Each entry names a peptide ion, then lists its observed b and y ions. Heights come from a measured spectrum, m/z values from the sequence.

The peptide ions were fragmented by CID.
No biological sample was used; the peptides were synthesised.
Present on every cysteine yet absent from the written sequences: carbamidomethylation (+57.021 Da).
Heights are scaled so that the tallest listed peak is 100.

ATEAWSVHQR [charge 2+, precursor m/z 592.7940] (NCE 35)
1. mass_to_charge:173.092, i:2, annotation:b2
2. mass_to_charge:175.119, i:4, annotation:y1
3. mass_to_charge:302.135, i:9, annotation:b3
4. mass_to_charge:303.178, i:23, annotation:y2
5. mass_to_charge:313.672, i:2, annotation:y5 2+
6. mass_to_charge:373.172, i:14, annotation:b4
7. mass_to_charge:406.712, i:14, annotation:y6 2+
8. mass_to_charge:440.236, i:57, annotation:y3
9. mass_to_charge:442.230, i:31, annotation:y7 2+
10. mass_to_charge:506.752, i:37, annotation:y8 2+
11. mass_to_charge:539.305, i:35, annotation:y4
12. mass_to_charge:557.275, i:14, annotation:y9 2+
13. mass_to_charge:559.251, i:18, annotation:b5
14. mass_to_charge:626.337, i:100, annotation:y5
15. mass_to_charge:646.283, i:3, annotation:b6
16. mass_to_charge:745.352, i:3, annotation:b7
17. mass_to_charge:812.416, i:76, annotation:y6
18. mass_to_charge:882.410, i:19, annotation:b8
19. mass_to_charge:883.453, i:33, annotation:y7
20. mass_to_charge:1010.469, i:11, annotation:b9
21. mass_to_charge:1012.496, i:11, annotation:y8
22. mass_to_charge:1113.544, i:1, annotation:y9

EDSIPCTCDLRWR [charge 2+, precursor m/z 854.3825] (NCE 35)
1. mass_to_charge:245.077, i:1, annotation:b2
2. mass_to_charge:332.109, i:1, annotation:b3
3. mass_to_charge:361.198, i:3, annotation:y2
4. mass_to_charge:445.193, i:1, annotation:b4
5. mass_to_charge:453.224, i:1, annotation:y6 2+
6. mass_to_charge:503.748, i:1, annotation:y7 2+
7. mass_to_charge:517.299, i:1, annotation:y3
8. mass_to_charge:542.246, i:1, annotation:b5
9. mass_to_charge:630.383, i:23, annotation:y4
10. mass_to_charge:632.290, i:27, annotation:y9 2+
11. mass_to_charge:674.287, i:1, annotation:b11 2+
12. mass_to_charge:688.832, i:4, annotation:y10 2+
13. mass_to_charge:702.276, i:1, annotation:b6
14. mass_to_charge:732.348, i:100, annotation:y11 2+
15. mass_to_charge:745.410, i:1, annotation:y5
16. mass_to_charge:767.327, i:1, annotation:b12 2+
17. mass_to_charge:789.861, i:16, annotation:y12 2+
18. mass_to_charge:803.324, i:1, annotation:b7
19. mass_to_charge:905.441, i:1, annotation:y6
20. mass_to_charge:963.355, i:1, annotation:b8
21. mass_to_charge:1006.489, i:1, annotation:y7
22. mass_to_charge:1078.382, i:2, annotation:b9
23. mass_to_charge:1166.519, i:1, annotation:y8
24. mass_to_charge:1191.466, i:1, annotation:b10
25. mass_to_charge:1263.572, i:2, annotation:y9
26. mass_to_charge:1347.567, i:1, annotation:b11
27. mass_to_charge:1376.656, i:1, annotation:y10
28. mass_to_charge:1533.646, i:1, annotation:b12

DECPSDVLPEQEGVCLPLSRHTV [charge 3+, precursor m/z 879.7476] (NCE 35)
1. mass_to_charge:245.077, i:1, annotation:b2
2. mass_to_charge:300.167, i:1, annotation:y5 2+
3. mass_to_charge:356.193, i:1, annotation:y3
4. mass_to_charge:405.107, i:9, annotation:b3
5. mass_to_charge:405.235, i:9, annotation:y7 2+
6. mass_to_charge:502.160, i:1, annotation:b4
7. mass_to_charge:512.294, i:1, annotation:y4
8. mass_to_charge:541.792, i:1, annotation:y9 2+
9. mass_to_charge:589.192, i:1, annotation:b5
10. mass_to_charge:591.327, i:1, annotation:y10 2+
11. mass_to_charge:599.326, i:1, annotation:y5
12. mass_to_charge:619.837, i:1, annotation:y11 2+
13. mass_to_charge:684.359, i:1, annotation:y12 2+
14. mass_to_charge:704.219, i:2, annotation:b6
15. mass_to_charge:712.410, i:1, annotation:y6
16. mass_to_charge:748.388, i:2, annotation:y13 2+
17. mass_to_charge:803.288, i:9, annotation:b7
18. mass_to_charge:809.463, i:4, annotation:y7
19. mass_to_charge:812.909, i:4, annotation:y14 2+
20. mass_to_charge:861.436, i:36, annotation:y15 2+
21. mass_to_charge:916.372, i:5, annotation:b8
22. mass_to_charge:917.978, i:32, annotation:y16 2+
23. mass_to_charge:922.547, i:1, annotation:y8
24. mass_to_charge:967.512, i:10, annotation:y17 2+
25. mass_to_charge:1013.424, i:1, annotation:b9
26. mass_to_charge:1025.025, i:5, annotation:y18 2+
27. mass_to_charge:1068.541, i:5, annotation:y19 2+
28. mass_to_charge:1082.578, i:1, annotation:y9
29. mass_to_charge:1117.068, i:100, annotation:y20 2+
30. mass_to_charge:1141.525, i:1, annotation:b20 2+
31. mass_to_charge:1142.467, i:1, annotation:b10
32. mass_to_charge:1181.646, i:1, annotation:y10
33. mass_to_charge:1197.083, i:6, annotation:y21 2+
34. mass_to_charge:1210.054, i:1, annotation:b21 2+
35. mass_to_charge:1238.667, i:1, annotation:y11
36. mass_to_charge:1260.578, i:1, annotation:b22 2+
37. mass_to_charge:1261.604, i:1, annotation:y22 2+
38. mass_to_charge:1270.526, i:1, annotation:b11
39. mass_to_charge:1367.710, i:1, annotation:y12
40. mass_to_charge:1399.568, i:1, annotation:b12
41. mass_to_charge:1456.590, i:1, annotation:b13
42. mass_to_charge:1555.658, i:1, annotation:b14
43. mass_to_charge:1721.864, i:1, annotation:y15
44. mass_to_charge:1828.773, i:1, annotation:b16

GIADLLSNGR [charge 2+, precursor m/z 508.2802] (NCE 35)
1. mass_to_charge:171.113, i:8, annotation:b2
2. mass_to_charge:175.119, i:1, annotation:y1
3. mass_to_charge:232.140, i:8, annotation:y2
4. mass_to_charge:242.150, i:6, annotation:b3
5. mass_to_charge:273.653, i:1, annotation:y5 2+
6. mass_to_charge:330.195, i:1, annotation:y6 2+
7. mass_to_charge:346.183, i:24, annotation:y3
8. mass_to_charge:357.177, i:10, annotation:b4
9. mass_to_charge:387.709, i:7, annotation:y7 2+
10. mass_to_charge:423.227, i:20, annotation:y8 2+
11. mass_to_charge:433.215, i:100, annotation:y4
12. mass_to_charge:470.261, i:48, annotation:b5
13. mass_to_charge:546.299, i:73, annotation:y5
14. mass_to_charge:583.345, i:62, annotation:b6
15. mass_to_charge:659.383, i:17, annotation:y6
16. mass_to_charge:670.377, i:17, annotation:b7
17. mass_to_charge:774.410, i:25, annotation:y7
18. mass_to_charge:784.420, i:5, annotation:b8
19. mass_to_charge:841.441, i:1, annotation:b9
20. mass_to_charge:845.448, i:34, annotation:y8

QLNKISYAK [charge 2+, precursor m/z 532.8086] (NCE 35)
1. mass_to_charge:218.150, i:15, annotation:y2
2. mass_to_charge:242.150, i:10, annotation:b2
3. mass_to_charge:291.168, i:1, annotation:y5 2+
4. mass_to_charge:299.190, i:3, annotation:b5 2+
5. mass_to_charge:342.706, i:1, annotation:b6 2+
6. mass_to_charge:355.216, i:5, annotation:y6 2+
7. mass_to_charge:356.193, i:5, annotation:b3
8. mass_to_charge:381.213, i:17, annotation:y3
9. mass_to_charge:412.237, i:16, annotation:y7 2+
10. mass_to_charge:424.237, i:10, annotation:b7 2+
11. mass_to_charge:459.756, i:21, annotation:b8 2+
12. mass_to_charge:468.245, i:100, annotation:y4
13. mass_to_charge:484.288, i:7, annotation:b4
14. mass_to_charge:581.329, i:68, annotation:y5
15. mass_to_charge:597.372, i:5, annotation:b5
16. mass_to_charge:684.404, i:5, annotation:b6
17. mass_to_charge:709.424, i:19, annotation:y6
18. mass_to_charge:823.467, i:60, annotation:y7
19. mass_to_charge:847.467, i:8, annotation:b7
20. mass_to_charge:918.504, i:33, annotation:b8
21. mass_to_charge:936.551, i:10, annotation:y8

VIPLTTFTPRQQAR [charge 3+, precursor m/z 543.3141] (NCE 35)
1. mass_to_charge:175.119, i:1, annotation:y1
2. mass_to_charge:213.160, i:8, annotation:b2
3. mass_to_charge:246.156, i:1, annotation:y2
4. mass_to_charge:310.213, i:1, annotation:b3
5. mass_to_charge:374.215, i:1, annotation:y3
6. mass_to_charge:378.217, i:1, annotation:y6 2+
7. mass_to_charge:423.297, i:1, annotation:b4
8. mass_to_charge:428.741, i:1, annotation:y7 2+
9. mass_to_charge:502.273, i:1, annotation:y4
10. mass_to_charge:502.275, i:1, annotation:y8 2+
11. mass_to_charge:524.344, i:2, annotation:b5
12. mass_to_charge:552.799, i:1, annotation:y9 2+
13. mass_to_charge:563.835, i:1, annotation:b10 2+
14. mass_to_charge:603.323, i:2, annotation:y10 2+
15. mass_to_charge:625.392, i:1, annotation:b6
16. mass_to_charge:627.864, i:1, annotation:b11 2+
17. mass_to_charge:658.374, i:1, annotation:y5
18. mass_to_charge:659.865, i:1, annotation:y11 2+
19. mass_to_charge:708.391, i:100, annotation:y12 2+
20. mass_to_charge:727.412, i:1, annotation:b13 2+
21. mass_to_charge:755.427, i:1, annotation:y6
22. mass_to_charge:772.460, i:1, annotation:b7
23. mass_to_charge:873.508, i:1, annotation:b8
24. mass_to_charge:970.561, i:1, annotation:b9
25. mass_to_charge:1003.543, i:1, annotation:y8

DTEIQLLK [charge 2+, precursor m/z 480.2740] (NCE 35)
1. mass_to_charge:147.113, i:13, annotation:y1
2. mass_to_charge:217.082, i:32, annotation:b2
3. mass_to_charge:260.197, i:17, annotation:y2
4. mass_to_charge:346.124, i:19, annotation:b3
5. mass_to_charge:372.237, i:3, annotation:y6 2+
6. mass_to_charge:373.281, i:18, annotation:y3
7. mass_to_charge:422.761, i:6, annotation:y7 2+
8. mass_to_charge:459.209, i:20, annotation:b4
9. mass_to_charge:501.340, i:36, annotation:y4
10. mass_to_charge:587.267, i:6, annotation:b5
11. mass_to_charge:614.424, i:60, annotation:y5
12. mass_to_charge:700.351, i:16, annotation:b6
13. mass_to_charge:743.466, i:100, annotation:y6
14. mass_to_charge:813.435, i:38, annotation:b7
15. mass_to_charge:844.514, i:1, annotation:y7

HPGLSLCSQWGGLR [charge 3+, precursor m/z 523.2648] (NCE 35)
1. mass_to_charge:173.116, i:1, annotation:y3 2+
2. mass_to_charge:175.119, i:5, annotation:y1
3. mass_to_charge:203.116, i:1, annotation:b4 2+
4. mass_to_charge:235.119, i:6, annotation:b2
5. mass_to_charge:288.203, i:4, annotation:y2
6. mass_to_charge:292.140, i:1, annotation:b3
7. mass_to_charge:294.666, i:19, annotation:y5 2+
8. mass_to_charge:303.174, i:4, annotation:b6 2+
9. mass_to_charge:345.224, i:12, annotation:y3
10. mass_to_charge:358.696, i:6, annotation:y6 2+
11. mass_to_charge:383.189, i:17, annotation:b7 2+
12. mass_to_charge:402.212, i:100, annotation:y7 2+
13. mass_to_charge:402.246, i:100, annotation:y4
14. mass_to_charge:405.224, i:3, annotation:b4
15. mass_to_charge:426.705, i:12, annotation:b8 2+
16. mass_to_charge:482.227, i:48, annotation:y8 2+
17. mass_to_charge:490.735, i:76, annotation:b9 2+
18. mass_to_charge:492.257, i:10, annotation:b5
19. mass_to_charge:538.769, i:2, annotation:y9 2+
20. mass_to_charge:582.285, i:2, annotation:y10 2+
21. mass_to_charge:583.774, i:72, annotation:b10 2+
22. mass_to_charge:588.325, i:75, annotation:y5
23. mass_to_charge:605.341, i:17, annotation:b6
24. mass_to_charge:612.285, i:21, annotation:b11 2+
25. mass_to_charge:640.796, i:5, annotation:b12 2+
26. mass_to_charge:667.338, i:4, annotation:y12 2+
27. mass_to_charge:697.338, i:17, annotation:b13 2+
28. mass_to_charge:715.864, i:2, annotation:y13 2+
29. mass_to_charge:716.384, i:10, annotation:y6
30. mass_to_charge:765.371, i:17, annotation:b7
31. mass_to_charge:803.416, i:21, annotation:y7
32. mass_to_charge:852.403, i:3, annotation:b8
33. mass_to_charge:963.447, i:2, annotation:y8
34. mass_to_charge:980.462, i:14, annotation:b9
35. mass_to_charge:1076.531, i:1, annotation:y9
36. mass_to_charge:1280.584, i:1, annotation:b12

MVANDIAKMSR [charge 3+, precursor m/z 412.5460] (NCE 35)
1. mass_to_charge:175.119, i:1, annotation:y1
2. mass_to_charge:197.099, i:1, annotation:y3 2+
3. mass_to_charge:231.116, i:11, annotation:b2
4. mass_to_charge:261.147, i:1, annotation:y4 2+
5. mass_to_charge:262.151, i:1, annotation:y2
6. mass_to_charge:296.665, i:1, annotation:y5 2+
7. mass_to_charge:302.153, i:1, annotation:b3
8. mass_to_charge:353.207, i:3, annotation:y6 2+
9. mass_to_charge:393.191, i:1, annotation:y3
10. mass_to_charge:416.196, i:1, annotation:b4
11. mass_to_charge:422.223, i:1, annotation:b8 2+
12. mass_to_charge:467.742, i:2, annotation:y8 2+
13. mass_to_charge:487.744, i:3, annotation:b9 2+
14. mass_to_charge:503.261, i:100, annotation:y9 2+
15. mass_to_charge:521.286, i:2, annotation:y4
16. mass_to_charge:531.223, i:2, annotation:b5
17. mass_to_charge:531.260, i:2, annotation:b10 2+
18. mass_to_charge:552.795, i:54, annotation:y10 2+
19. mass_to_charge:592.324, i:1, annotation:y5
20. mass_to_charge:644.307, i:1, annotation:b6
21. mass_to_charge:705.408, i:1, annotation:y6
22. mass_to_charge:715.344, i:1, annotation:b7
23. mass_to_charge:820.435, i:1, annotation:y7
24. mass_to_charge:843.439, i:1, annotation:b8
25. mass_to_charge:974.480, i:1, annotation:b9

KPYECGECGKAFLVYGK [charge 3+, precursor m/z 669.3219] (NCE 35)
1. mass_to_charge:204.134, i:2, annotation:y2
2. mass_to_charge:226.155, i:3, annotation:b2
3. mass_to_charge:290.179, i:1, annotation:y5 2+
4. mass_to_charge:339.649, i:1, annotation:b5 2+
5. mass_to_charge:367.198, i:12, annotation:y3
6. mass_to_charge:368.160, i:2, annotation:b6 2+
7. mass_to_charge:389.218, i:1, annotation:b3
8. mass_to_charge:399.231, i:1, annotation:y7 2+
9. mass_to_charge:432.681, i:1, annotation:b7 2+
10. mass_to_charge:463.279, i:1, annotation:y8 2+
11. mass_to_charge:466.266, i:4, annotation:y4
12. mass_to_charge:491.790, i:2, annotation:y9 2+
13. mass_to_charge:512.697, i:1, annotation:b8 2+
14. mass_to_charge:518.261, i:3, annotation:b4
15. mass_to_charge:541.208, i:1, annotation:b9 2+
16. mass_to_charge:571.805, i:19, annotation:y10 2+
17. mass_to_charge:579.350, i:6, annotation:y5
18. mass_to_charge:605.255, i:4, annotation:b10 2+
19. mass_to_charge:636.326, i:2, annotation:y11 2+
20. mass_to_charge:640.774, i:5, annotation:b11 2+
21. mass_to_charge:664.837, i:1, annotation:y12 2+
22. mass_to_charge:678.292, i:1, annotation:b5
23. mass_to_charge:714.308, i:4, annotation:b12 2+
24. mass_to_charge:726.419, i:9, annotation:y6
25. mass_to_charge:735.313, i:2, annotation:b6
26. mass_to_charge:744.852, i:13, annotation:y13 2+
27. mass_to_charge:770.850, i:5, annotation:b13 2+
28. mass_to_charge:797.456, i:17, annotation:y7
29. mass_to_charge:809.374, i:21, annotation:y14 2+
30. mass_to_charge:820.384, i:15, annotation:b14 2+
31. mass_to_charge:864.356, i:11, annotation:b7
32. mass_to_charge:890.905, i:30, annotation:y15 2+
33. mass_to_charge:901.916, i:11, annotation:b15 2+
34. mass_to_charge:925.551, i:2, annotation:y8
35. mass_to_charge:930.426, i:10, annotation:b16 2+
36. mass_to_charge:939.432, i:100, annotation:y16 2+
37. mass_to_charge:982.572, i:3, annotation:y9
38. mass_to_charge:1024.386, i:4, annotation:b8
39. mass_to_charge:1081.408, i:5, annotation:b9
40. mass_to_charge:1142.603, i:2, annotation:y10
41. mass_to_charge:1209.503, i:1, annotation:b10
42. mass_to_charge:1271.645, i:1, annotation:y11
43. mass_to_charge:1280.540, i:1, annotation:b11
44. mass_to_charge:1328.667, i:1, annotation:y12
45. mass_to_charge:1427.608, i:1, annotation:b12
46. mass_to_charge:1488.697, i:1, annotation:y13

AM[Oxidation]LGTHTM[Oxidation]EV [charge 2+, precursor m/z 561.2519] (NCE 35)
1. mass_to_charge:219.080, i:21, annotation:b2
2. mass_to_charge:247.129, i:4, annotation:y2
3. mass_to_charge:314.150, i:1, annotation:b6 2+
4. mass_to_charge:332.164, i:13, annotation:b3
5. mass_to_charge:364.673, i:1, annotation:b7 2+
6. mass_to_charge:367.163, i:1, annotation:y6 2+
7. mass_to_charge:389.185, i:2, annotation:b4
8. mass_to_charge:394.164, i:4, annotation:y3
9. mass_to_charge:438.191, i:5, annotation:b8 2+
10. mass_to_charge:452.216, i:3, annotation:y8 2+
11. mass_to_charge:490.233, i:3, annotation:b5
12. mass_to_charge:495.212, i:9, annotation:y4
13. mass_to_charge:502.712, i:100, annotation:b9 2+
14. mass_to_charge:525.733, i:7, annotation:y9 2+
15. mass_to_charge:627.292, i:7, annotation:b6
16. mass_to_charge:632.271, i:7, annotation:y5
17. mass_to_charge:728.340, i:4, annotation:b7
18. mass_to_charge:733.319, i:6, annotation:y6
19. mass_to_charge:790.340, i:38, annotation:y7
20. mass_to_charge:875.375, i:24, annotation:b8
21. mass_to_charge:903.424, i:53, annotation:y8
22. mass_to_charge:1004.418, i:5, annotation:b9
23. mass_to_charge:1050.459, i:1, annotation:y9

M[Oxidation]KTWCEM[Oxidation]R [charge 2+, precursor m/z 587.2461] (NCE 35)
1. mass_to_charge:175.119, i:2, annotation:y1
2. mass_to_charge:276.138, i:45, annotation:b2
3. mass_to_charge:306.117, i:1, annotation:y4 2+
4. mass_to_charge:322.154, i:21, annotation:y2
5. mass_to_charge:377.185, i:20, annotation:b3
6. mass_to_charge:399.157, i:1, annotation:y5 2+
7. mass_to_charge:449.681, i:2, annotation:y6 2+
8. mass_to_charge:451.197, i:10, annotation:y3
9. mass_to_charge:513.728, i:10, annotation:y7 2+
10. mass_to_charge:563.265, i:9, annotation:b4
11. mass_to_charge:611.228, i:25, annotation:y4
12. mass_to_charge:723.295, i:4, annotation:b5
13. mass_to_charge:797.307, i:68, annotation:y5
14. mass_to_charge:852.338, i:22, annotation:b6
15. mass_to_charge:898.355, i:100, annotation:y6
16. mass_to_charge:999.373, i:5, annotation:b7
17. mass_to_charge:1026.450, i:4, annotation:y7